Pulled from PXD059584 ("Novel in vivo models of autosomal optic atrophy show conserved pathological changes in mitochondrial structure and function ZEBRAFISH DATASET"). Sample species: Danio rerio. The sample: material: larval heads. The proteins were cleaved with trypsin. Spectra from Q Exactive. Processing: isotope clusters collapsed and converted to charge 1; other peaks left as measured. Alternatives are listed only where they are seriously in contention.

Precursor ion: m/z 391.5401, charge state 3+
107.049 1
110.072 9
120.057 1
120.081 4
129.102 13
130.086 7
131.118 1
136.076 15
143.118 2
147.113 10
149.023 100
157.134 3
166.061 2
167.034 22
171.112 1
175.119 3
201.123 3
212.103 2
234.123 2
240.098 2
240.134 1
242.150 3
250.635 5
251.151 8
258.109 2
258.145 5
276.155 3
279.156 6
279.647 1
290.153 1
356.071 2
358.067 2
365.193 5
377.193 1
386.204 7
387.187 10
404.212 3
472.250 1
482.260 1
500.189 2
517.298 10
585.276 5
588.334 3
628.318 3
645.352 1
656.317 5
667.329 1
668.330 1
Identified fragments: Imm-H 110.072; y1-H2O+ 129.102; y1-NH3+ 130.086; Imm-Y 136.076; y1+ 147.113; GAI internal 242.150; y4-NH3++ 250.635; b2+ 251.151; y2-H2O+ 258.145; y2+ 276.155; b3+ 365.193; y3-H2O+ 386.204; y3-NH3+ 387.187; y3+ 404.212; y4+ 517.298; b5+ 585.276; y5+ 588.334; a6+ 628.318; y6+ 645.352; b6+ 656.317
Sequence: IHNYGAIQEK
ID confidence: firm, 99%
Other candidates: -
Modifications: none
Calculated monoisotopic mass: 1171.5986 Da
Precursor error: -0.1 ppm
Backbone bonds with an ion: 8 of 9
Source protein: Very long-chain specific acyl-CoA dehydrogenase, mitochondrial (acadvl, A0AB32TU96)
Protein positions: 378-387
Organism: Danio rerio
Observed mass: 1171.598 Da